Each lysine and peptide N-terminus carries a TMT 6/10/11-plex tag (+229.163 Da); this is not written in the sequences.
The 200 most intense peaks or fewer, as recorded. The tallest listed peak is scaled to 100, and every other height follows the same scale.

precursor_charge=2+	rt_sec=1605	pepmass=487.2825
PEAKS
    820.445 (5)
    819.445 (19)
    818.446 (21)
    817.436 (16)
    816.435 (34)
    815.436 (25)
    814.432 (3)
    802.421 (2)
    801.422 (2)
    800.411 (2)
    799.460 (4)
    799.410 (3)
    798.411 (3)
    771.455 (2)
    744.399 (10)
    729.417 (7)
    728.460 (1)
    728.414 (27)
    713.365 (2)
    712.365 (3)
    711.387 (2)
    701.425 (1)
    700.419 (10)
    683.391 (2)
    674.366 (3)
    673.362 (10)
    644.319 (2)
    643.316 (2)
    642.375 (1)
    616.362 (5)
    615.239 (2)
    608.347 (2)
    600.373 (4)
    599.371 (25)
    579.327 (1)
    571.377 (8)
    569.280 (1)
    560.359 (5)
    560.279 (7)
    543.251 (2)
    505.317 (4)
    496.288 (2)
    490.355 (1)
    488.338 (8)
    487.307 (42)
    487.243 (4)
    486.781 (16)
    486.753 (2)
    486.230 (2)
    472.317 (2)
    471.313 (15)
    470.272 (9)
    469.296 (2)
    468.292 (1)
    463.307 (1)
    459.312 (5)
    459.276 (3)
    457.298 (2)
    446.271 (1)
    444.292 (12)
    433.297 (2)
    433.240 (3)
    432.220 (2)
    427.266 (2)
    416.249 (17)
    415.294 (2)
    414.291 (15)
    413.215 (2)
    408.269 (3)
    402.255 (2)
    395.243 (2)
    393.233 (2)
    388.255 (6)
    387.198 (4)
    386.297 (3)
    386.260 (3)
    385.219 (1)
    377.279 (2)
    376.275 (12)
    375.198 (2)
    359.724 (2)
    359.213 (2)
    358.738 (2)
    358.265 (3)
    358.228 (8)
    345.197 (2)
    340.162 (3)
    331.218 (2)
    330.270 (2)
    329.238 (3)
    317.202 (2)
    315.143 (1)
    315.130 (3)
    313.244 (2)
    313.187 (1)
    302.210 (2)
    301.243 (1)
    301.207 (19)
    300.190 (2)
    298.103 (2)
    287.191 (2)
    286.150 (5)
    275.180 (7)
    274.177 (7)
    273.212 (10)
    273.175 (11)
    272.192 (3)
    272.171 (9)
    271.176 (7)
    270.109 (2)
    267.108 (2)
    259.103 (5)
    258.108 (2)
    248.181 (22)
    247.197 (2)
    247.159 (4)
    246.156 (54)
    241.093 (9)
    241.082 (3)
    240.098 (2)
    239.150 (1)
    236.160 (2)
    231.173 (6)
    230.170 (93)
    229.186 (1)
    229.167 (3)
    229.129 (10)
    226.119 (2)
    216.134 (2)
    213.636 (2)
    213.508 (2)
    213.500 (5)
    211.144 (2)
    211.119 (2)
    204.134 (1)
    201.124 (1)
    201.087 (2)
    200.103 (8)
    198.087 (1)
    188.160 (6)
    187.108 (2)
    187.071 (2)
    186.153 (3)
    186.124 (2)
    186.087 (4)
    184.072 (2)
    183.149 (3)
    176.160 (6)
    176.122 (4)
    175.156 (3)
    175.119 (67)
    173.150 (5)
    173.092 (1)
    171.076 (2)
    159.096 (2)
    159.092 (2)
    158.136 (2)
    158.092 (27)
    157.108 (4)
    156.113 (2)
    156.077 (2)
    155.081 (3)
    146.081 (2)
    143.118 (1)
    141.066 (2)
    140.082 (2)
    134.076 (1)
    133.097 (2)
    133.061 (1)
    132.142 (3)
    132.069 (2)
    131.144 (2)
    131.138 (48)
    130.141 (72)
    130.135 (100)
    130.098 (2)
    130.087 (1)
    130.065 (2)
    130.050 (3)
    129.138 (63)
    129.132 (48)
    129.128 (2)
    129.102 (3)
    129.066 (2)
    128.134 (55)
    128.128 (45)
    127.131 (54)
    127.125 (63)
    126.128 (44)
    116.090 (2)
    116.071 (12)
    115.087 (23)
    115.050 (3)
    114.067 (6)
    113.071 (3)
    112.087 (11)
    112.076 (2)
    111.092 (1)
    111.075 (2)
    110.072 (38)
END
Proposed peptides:
#1 ALGQEAR, secure, 99%
Precursor error: -5.2 ppm | Matched intensity: 60% | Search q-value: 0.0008 | Organism: Equus caballus | Order taken from the database: none
Annotation: [(175.119, "y1"), (246.156, "y2"), (375.198, "y3"), (560.279, "y5"), (673.362, "y6"), (301.207, "b1"), (414.291, "b2"), (471.313, "b3"), (599.371, "b4"), (728.414, "b5"), (157.108, "y1-H2O"), (158.092, "y1-NH3"), (229.129, "y2-NH3"), (543.251, "y5-NH3"), (711.387, "b5-NH3"), (273.212, "a1"), (386.297, "a2"), (571.377, "a4"), (700.419, "a5"), (315.130, "internal-GQE"), (112.087, "immonium R-NH3"), (230.170, "tag ion"), (126.128, "reporter ion"), (127.125, "reporter ion"), (127.131, "reporter ion"), (128.128, "reporter ion"), (128.134, "reporter ion"), (129.128, "reporter ion"), (129.132, "reporter ion"), (129.138, "reporter ion"), (130.135, "reporter ion"), (130.141, "reporter ion"), (131.138, "reporter ion"), (131.144, "reporter ion"), (132.142, "reporter ion iso1"), (159.096, "y1-NH3 iso1"), (176.122, "y1 iso1"), (231.173, "tag ion iso1"), (247.159, "y2 iso1"), (302.210, "b1 iso1"), (415.294, "b2 iso1"), (472.317, "b3 iso1"), (600.373, "b4 iso1"), (674.366, "y6 iso1"), (701.425, "a5 iso1"), (729.417, "b5 iso1")]

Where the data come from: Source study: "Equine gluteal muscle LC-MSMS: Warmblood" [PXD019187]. Material from Equus caballus was analysed. The proteins were cleaved with trypsin. Data were collected on Q Exactive HF.